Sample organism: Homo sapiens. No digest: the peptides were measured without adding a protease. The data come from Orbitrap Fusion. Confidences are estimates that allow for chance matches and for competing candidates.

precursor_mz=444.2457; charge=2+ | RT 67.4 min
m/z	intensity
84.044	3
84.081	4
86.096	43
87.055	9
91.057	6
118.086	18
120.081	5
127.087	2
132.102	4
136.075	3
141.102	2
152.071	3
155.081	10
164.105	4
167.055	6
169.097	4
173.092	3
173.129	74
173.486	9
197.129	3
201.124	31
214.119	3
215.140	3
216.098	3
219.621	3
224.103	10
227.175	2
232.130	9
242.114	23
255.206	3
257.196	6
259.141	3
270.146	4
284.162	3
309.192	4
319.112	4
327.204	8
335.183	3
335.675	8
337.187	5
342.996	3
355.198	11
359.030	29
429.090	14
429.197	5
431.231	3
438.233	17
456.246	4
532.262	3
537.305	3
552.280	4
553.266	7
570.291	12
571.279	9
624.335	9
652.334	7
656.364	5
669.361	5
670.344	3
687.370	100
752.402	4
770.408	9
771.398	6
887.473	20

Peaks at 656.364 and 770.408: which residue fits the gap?
Peak-to-peak difference 114.044; matches asparagine (N), residue mass 114.043.

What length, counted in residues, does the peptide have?
Residue count: 9.

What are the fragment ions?
y1 118.086 | y2 232.130 | y7 687.370 | b2 201.124 | b4 355.198 | b7 656.364 | b8 770.408 | y2-H2O 214.119 | y7-H2O 669.361 | y7-NH3 670.344 | b4-H2O 337.187 | b6-H2O 537.305 | b8-H2O 752.402 | a2 173.129 | a4 327.204 | internal PG-CO 127.087 | internal PG 155.081 | internal LT-H2O 197.129 | internal LT 215.140 | internal TN 216.098 | internal PGS-H2O 224.103 | internal PGS 242.114 | internal PGSLT 456.246 | internal PGSLTN 570.291 | imm L/I 86.096 | imm N 87.055

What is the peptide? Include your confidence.
SLPGSLTNV
Certainty: 0.95

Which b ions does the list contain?
b2, b4, b7 and b8.

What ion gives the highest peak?
The ion at m/z 687.370 is y7, corresponding to the last 7 residues (PGSLTNV), charge 1+.

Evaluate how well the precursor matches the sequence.
The computed m/z is 444.2453; the error is therefore +1.0 ppm.

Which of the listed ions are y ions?
y1, y2 and y7.